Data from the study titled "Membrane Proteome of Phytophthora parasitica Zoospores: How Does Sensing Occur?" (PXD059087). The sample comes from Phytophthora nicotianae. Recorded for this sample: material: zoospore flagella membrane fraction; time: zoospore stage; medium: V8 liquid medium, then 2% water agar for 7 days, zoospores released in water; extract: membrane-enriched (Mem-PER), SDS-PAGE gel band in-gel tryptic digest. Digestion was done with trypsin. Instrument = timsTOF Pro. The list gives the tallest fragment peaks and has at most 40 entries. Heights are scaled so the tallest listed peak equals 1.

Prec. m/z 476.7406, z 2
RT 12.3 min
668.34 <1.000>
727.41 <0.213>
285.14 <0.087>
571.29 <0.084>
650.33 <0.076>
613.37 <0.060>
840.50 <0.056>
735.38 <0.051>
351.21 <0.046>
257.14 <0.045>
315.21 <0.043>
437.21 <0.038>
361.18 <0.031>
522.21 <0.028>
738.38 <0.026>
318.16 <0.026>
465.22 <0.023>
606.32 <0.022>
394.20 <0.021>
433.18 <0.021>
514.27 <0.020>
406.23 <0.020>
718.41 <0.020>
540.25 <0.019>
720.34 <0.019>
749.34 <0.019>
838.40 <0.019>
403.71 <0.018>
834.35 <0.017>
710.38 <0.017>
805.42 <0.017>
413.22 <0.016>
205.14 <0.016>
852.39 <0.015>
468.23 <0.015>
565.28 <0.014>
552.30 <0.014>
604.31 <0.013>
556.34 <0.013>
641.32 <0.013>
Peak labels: {"351.21": "y3", "514.27": "y4", "571.29": "y5", "668.34": "y6", "285.14": "b2", "257.14": "a2", "468.23": "precursor-NH3^2", "465.22": "internal PGYF"}
Proposed sequence: FHPGYFGK, 0.99
Chemical formula: C48H61N11O10
Calculated monoisotopic mass: 951.4603 Da
Matched intensity: 57%
Bond coverage: 4 of 7
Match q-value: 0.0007
Source protein: 60S ribosomal protein L27a (AM587_10009758, W2M732)
Location: 48-55
Taxon: Phytophthora nicotianae
Residues whose order the peaks leave open: F1-H2, F6-K8